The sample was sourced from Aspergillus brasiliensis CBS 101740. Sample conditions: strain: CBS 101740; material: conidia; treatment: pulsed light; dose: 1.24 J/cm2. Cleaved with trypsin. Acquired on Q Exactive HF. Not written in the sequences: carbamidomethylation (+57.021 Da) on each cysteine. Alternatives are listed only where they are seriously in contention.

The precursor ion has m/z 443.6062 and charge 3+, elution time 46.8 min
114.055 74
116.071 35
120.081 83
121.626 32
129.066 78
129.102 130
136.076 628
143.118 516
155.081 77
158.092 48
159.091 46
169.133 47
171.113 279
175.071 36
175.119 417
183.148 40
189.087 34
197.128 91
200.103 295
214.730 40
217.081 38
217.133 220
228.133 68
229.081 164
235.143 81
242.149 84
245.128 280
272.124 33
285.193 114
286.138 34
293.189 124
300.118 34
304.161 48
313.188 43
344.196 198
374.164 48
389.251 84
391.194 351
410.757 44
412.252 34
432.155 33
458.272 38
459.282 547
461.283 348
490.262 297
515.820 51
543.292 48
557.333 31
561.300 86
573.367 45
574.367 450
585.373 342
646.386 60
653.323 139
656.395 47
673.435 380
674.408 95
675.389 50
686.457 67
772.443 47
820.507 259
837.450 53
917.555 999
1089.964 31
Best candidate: VAGALPFVIGTKR 99%
Modifications: none | Elemental formula: C62H105N17O15 | Monoisotopic mass: 1327.7976 Da | Mass error: -0.6 ppm | Share of listed intensity explained: 59% | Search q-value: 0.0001 | Source protein: Catalase (ASPBRDRAFT_130627, A0A1L9UD77) | Residues: 584-596 | Neutral mass: 1327.797 Da
Ion assignments: y1 +R at 175.12, y4 +GTK at 461.28, y5 +I at 574.37, y6 +V at 673.44, y7 +F at 820.51, y7^2 at 410.76, y8 +P at 917.56, y8^2 at 459.28, y9^2 +L at 515.82, b2 +VA at 171.11, b3 +G at 228.13, b5 +AL at 412.25, y1-NH3 at 158.09, a2 at 143.12, int. AG at 129.07, int. AGA at 200.10, int. PF-CO at 217.13, int. GAL at 242.15, int. PF at 245.13, int. AGAL at 313.19, int. PFV at 344.20, immonium F at 120.08